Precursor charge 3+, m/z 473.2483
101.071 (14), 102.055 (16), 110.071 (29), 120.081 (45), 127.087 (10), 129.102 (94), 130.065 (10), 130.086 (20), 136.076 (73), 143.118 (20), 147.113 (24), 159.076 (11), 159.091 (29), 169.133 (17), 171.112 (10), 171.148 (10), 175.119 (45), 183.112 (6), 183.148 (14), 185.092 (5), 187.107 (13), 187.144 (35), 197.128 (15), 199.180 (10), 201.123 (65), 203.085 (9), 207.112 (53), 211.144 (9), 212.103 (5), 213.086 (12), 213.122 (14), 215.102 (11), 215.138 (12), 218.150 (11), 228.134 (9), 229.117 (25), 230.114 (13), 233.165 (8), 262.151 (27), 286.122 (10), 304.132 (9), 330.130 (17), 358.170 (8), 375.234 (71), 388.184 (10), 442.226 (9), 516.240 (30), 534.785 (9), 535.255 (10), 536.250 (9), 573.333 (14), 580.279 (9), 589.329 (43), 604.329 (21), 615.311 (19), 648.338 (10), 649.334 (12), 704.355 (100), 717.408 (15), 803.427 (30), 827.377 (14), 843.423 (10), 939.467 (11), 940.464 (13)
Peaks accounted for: 704.355 (y6), 375.234 (y3), 175.119 (y1), 589.329 (y5), 803.427 (y7), 516.240 (b5), 262.151 (y2), 615.311 (b6), 330.130 (internal-VDD), 101.071 (Imm-Q), 159.076 (b2), 388.184 (b4), 442.226 (internal-QVVD), 358.170 (internal-TQQ)
Interpretation: ASTQQVVDDVLSR
Probability correct: 99%
Intensity explained: 32%
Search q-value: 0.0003
Organism: Saccharomyces cerevisiae
Neutral mass: 1416.723 Da

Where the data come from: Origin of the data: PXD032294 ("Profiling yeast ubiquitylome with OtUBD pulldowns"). The sample under study is from Saccharomyces cerevisiae. Sample conditions: material: whole cell lysate, affinity pulldown eluate; medium: YPD; time: mid-exponential phase. Cleaved with trypsin. Spectra from Q Exactive.